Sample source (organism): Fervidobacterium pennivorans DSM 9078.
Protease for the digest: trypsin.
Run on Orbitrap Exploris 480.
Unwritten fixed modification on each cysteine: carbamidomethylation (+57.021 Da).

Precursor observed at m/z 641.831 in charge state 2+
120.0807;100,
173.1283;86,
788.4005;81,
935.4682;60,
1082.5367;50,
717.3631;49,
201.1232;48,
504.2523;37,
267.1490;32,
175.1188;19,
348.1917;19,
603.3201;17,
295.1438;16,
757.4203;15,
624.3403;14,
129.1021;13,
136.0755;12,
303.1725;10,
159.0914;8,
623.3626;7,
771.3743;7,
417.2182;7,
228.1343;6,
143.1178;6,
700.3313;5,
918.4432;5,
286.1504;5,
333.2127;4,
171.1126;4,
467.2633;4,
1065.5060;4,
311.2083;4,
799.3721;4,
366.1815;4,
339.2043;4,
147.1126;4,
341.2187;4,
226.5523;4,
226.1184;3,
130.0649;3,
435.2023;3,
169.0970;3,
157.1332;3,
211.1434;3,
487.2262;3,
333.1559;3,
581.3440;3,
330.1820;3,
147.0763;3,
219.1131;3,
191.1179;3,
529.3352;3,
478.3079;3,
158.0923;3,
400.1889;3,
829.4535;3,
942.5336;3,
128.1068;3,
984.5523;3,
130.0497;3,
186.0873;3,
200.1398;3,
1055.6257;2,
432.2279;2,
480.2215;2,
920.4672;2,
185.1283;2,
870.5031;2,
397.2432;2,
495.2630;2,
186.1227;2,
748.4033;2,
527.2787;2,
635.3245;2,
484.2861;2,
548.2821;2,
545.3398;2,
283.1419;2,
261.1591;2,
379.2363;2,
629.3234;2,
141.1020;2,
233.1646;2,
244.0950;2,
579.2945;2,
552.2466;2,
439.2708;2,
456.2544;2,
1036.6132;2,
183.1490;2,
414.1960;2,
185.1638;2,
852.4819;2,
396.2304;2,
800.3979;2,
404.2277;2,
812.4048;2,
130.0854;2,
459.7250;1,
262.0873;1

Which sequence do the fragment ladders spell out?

The precursor has m/z 641.831 and charge 2+, which gives a neutral mass of 1281.647 Da.

Stepping through the y ions from the C-terminus, beginning from water plus a proton (19.018):
y1 175.1188: +156.1010 = R
y3 417.2182: +242.0994 = a gap that may be N + Q (this step gives no order)
y4 504.2523: +87.0341 = S
y5 603.3201: +99.0678 = V
y6 717.3631: +114.0430 = N
y7 788.4005: +71.0374 = A
y8 935.4682: +147.0677 = F
y9 1082.5367: +147.0685 = F
Remainder from the last y ion to MH+: 200.12 = a gap that may be L/I + S, or T + V (this step gives no order)

b fragments, read from the N-terminus, starting with one proton (1.007):
b2 201.1232: +200.1159 = a gap that may be L/I + S, or T + V (this step gives no order)
b3 348.1917: +147.0685 = F
b4 495.2630: +147.0713 = F

Putting the steps together: <gap 200.1159>FFANVS<gap 242.0994>R. This is not a full sequence.

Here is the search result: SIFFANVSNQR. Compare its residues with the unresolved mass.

SI weighs 200.116, for the gap of 200.1159.
NQ weighs 242.102, for the gap of 242.0994.
Total: 1281.647 Da calculated, 1281.647 Da from the precursor.

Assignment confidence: 99%
Identified fragments:
- y1 +R, 175.1188
- y3 +NQ, 417.2182
- y4 +S, 504.2523
- y5 +V, 603.3201
- y6 +N, 717.3631
- y7 +A, 788.4005
- y8 +F, 935.4682
- y9 +F, 1082.5367
- b2 +SI, 201.1232
- b3 +F, 348.1917
- b4 +F, 495.2630
- y1-NH3, 158.0923
- y2-NH3, 286.1504
- y3-NH3, 400.1889
- y4-NH3, 487.2262
- y6-NH3, 700.3313
- y7-NH3, 771.3743
- y8-NH3, 918.4432
- y8-NH3++, 459.7250
- y9-NH3, 1065.5060
- b3-H2O, 330.1820
- b5-H2O, 548.2821
- a2, 173.1283
- a4, 467.2633
- AN internal, 186.0873
- FA-CO internal, 191.1179
- FA internal, 219.1131
- IF-CO internal, 233.1646
- IF internal, 261.1591
- FF-CO internal, 267.1490
- FF internal, 295.1438
- FAN internal, 333.1559
- FFA internal, 366.1815
- FFAN internal, 480.2215
- Imm-F, 120.0807